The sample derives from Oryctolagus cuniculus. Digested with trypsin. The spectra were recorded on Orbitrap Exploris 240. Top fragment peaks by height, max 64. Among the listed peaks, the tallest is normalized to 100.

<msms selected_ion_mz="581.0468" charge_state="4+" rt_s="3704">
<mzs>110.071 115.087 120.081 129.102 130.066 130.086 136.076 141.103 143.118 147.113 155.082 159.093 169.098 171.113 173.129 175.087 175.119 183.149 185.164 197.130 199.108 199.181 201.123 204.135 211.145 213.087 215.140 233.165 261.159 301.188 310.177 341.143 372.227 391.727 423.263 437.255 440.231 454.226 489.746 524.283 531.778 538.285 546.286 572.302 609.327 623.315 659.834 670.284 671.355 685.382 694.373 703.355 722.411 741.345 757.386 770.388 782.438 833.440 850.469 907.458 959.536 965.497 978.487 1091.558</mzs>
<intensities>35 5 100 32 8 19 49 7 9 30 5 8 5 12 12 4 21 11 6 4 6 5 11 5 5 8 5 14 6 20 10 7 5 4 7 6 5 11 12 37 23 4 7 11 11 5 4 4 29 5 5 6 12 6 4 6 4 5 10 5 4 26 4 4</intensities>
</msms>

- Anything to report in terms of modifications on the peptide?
  Nope.

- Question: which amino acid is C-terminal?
  Arginine [R].

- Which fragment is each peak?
  imm(H) (110.071), imm(F) (120.081), imm(Y) (136.076), a2 (173.129), y1 (175.119), b2 (201.123), y3 (437.255), b8++ (454.226), b9++ (489.746), y4 (524.283), b10++ (546.286), y10++ (572.302), b6 (623.315), b13-H2O++ (659.834), y5 (671.355), b14-H2O++ (703.355), b7 (770.388), b8 (907.458), b9 (978.487), b10 (1091.558)

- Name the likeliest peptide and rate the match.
  SLLHGDFHALSTGSNLFSYVR
Estimated probability: 0.99
Apparently also in the isolation window: LFLFHTSLPIAEAPGK [z=3] - y1 (147.113), y2 (204.135), b2 (261.159), y3 (301.188), y4 (372.227), y8 (782.438), b8 (959.536)